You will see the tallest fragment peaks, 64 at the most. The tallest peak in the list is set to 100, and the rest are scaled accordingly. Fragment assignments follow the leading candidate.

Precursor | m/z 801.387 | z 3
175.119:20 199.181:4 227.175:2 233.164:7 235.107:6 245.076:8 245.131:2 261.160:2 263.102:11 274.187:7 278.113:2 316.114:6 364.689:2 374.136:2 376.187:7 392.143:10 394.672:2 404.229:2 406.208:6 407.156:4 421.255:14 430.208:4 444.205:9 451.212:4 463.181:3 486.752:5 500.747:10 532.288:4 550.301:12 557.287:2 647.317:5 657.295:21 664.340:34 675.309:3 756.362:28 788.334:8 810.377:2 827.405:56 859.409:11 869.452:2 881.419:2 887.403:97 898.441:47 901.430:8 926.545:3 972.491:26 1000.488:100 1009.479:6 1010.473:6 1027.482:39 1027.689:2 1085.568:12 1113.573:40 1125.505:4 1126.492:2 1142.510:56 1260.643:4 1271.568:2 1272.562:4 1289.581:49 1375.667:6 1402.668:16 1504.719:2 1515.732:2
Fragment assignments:
- 175.12: y1 +R
- 274.19: y2 +V
- 421.26: y3 +F
- 550.30: y4 +E
- 664.34: y5 +N
- 827.41: y6 +Y
- 898.44: y7 +A
- 1027.48: y8 +E
- 1142.51: y9 +D
- 1289.58: y10 +F
- 1402.67: y11 +I
- 657.30: b6
- 756.36: b7 +V
- 887.40: b8 +M
- 444.21: b8++
- 1000.49: b9 +I
- 500.75: b9++
- 1113.57: b10 +I
- 557.29: b10++
- 1260.64: b11 +F
- 1375.67: b12 +D
- 1504.72: b13 +E
- 404.23: y3-NH3
- 532.29: y4-H2O
- 647.32: y5-NH3
- 810.38: y6-NH3
- 881.42: y7-NH3
- 1009.48: y8-H2O
- 1271.57: y10-H2O
- 1272.56: y10-NH3
- 859.41: a8
- 972.49: a9
- 199.18: internal II-CO
- 227.18: internal II
- 233.16: internal IF-CO
- 235.11: internal AY
- 245.08: internal DE
- 245.13: internal MI
- 261.16: internal IF
- 263.10: internal FD
- 278.11: internal YN
- 316.11: internal DEA
- 374.14: internal FDE-H2O
- 376.19: internal IFD
- 392.14: internal FDE
- 407.16: internal YNE
- 463.18: internal FDEA
Top candidate: VGNRDDVMIIFDEAYNEFVR
Conf.: 0.99
Modifications: none
Molecular formula: C106H160N28O34S
Backbone bonds with an ion: 14 of 19
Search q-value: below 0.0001
Source protein: Histidinol-phosphate aminotransferase (hisC, P60998)
Location: 185-204
Protein's organism: Bdellovibrio bacteriovorus
Order not shown by the fragments: V1-D6

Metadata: Experimental condition: organism: Bdellovibrio bacteriovorus; material: cells; extract: whole cell extract; method: Q Exactive, HCD, 120 min gradient. Digestion: trypsin. Note that fragmentation was by HCD.